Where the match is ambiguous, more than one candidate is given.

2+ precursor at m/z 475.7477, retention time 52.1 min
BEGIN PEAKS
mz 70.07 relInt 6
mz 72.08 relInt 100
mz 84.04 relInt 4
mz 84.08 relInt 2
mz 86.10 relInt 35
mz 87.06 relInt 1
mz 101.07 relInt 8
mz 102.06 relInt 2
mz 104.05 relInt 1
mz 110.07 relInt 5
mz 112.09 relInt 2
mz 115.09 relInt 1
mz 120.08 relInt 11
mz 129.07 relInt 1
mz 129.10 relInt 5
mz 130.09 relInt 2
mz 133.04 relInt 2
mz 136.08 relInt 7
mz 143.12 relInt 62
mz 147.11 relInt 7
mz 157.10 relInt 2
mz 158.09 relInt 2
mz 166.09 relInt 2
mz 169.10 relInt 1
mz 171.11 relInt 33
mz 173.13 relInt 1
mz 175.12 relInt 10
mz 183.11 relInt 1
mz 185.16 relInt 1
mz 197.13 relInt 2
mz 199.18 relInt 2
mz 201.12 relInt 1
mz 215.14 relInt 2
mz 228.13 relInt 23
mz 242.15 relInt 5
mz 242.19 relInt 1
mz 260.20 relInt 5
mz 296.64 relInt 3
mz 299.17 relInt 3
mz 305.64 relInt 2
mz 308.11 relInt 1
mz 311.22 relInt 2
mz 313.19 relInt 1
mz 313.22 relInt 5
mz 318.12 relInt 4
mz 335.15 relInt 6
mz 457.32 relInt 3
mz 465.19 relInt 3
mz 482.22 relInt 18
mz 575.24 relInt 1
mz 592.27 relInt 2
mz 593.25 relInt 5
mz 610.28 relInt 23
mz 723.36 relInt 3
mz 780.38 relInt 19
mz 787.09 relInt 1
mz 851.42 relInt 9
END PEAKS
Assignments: 175.12 -> y(1) +R | 335.15 -> y(2) +C[Carbamidomethyl] | 482.22 -> y(3) +F | 610.28 -> y(4) +Q | 305.64 -> y(4)^2+ | 723.36 -> y(5) +L | 780.38 -> y(6) +G | 851.42 -> y(7) +A | 171.11 -> b(2) +VA | 228.13 -> b(3) +G | 158.09 -> y(1)-NH3 | 318.12 -> y(2)-NH3 | 465.19 -> y(3)-NH3 | 592.27 -> y(4)-H2O | 593.25 -> y(4)-NH3 | 143.12 -> a(2) | 129.07 -> int. AG | 242.15 -> int. LQ | 299.17 -> int. GLQ | 308.11 -> int. FC[Carbamidomethyl] | 72.08 -> V immonium | 84.04 -> Q-NH3 immonium | 86.10 -> L/I immonium | 101.07 -> Q immonium | 112.09 -> R-NH3 immonium | 120.08 -> F immonium | 133.04 -> C(cam) immonium
Proposed sequence: VAGLQFC[Carbamidomethyl]R
P(correct): 0.99
Precursor error: +0.5 ppm | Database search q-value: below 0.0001 | Protein: Dihydropyrimidine dehydrogenase [NADP(+)] (dpydb, A0A8C4DAH5) | Taxon: Dicentrarchus labrax | Order taken from the database: none

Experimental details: Sample origin: Dicentrarchus labrax. The protease used was trypsin. What were the spectra measured on? Q Exactive.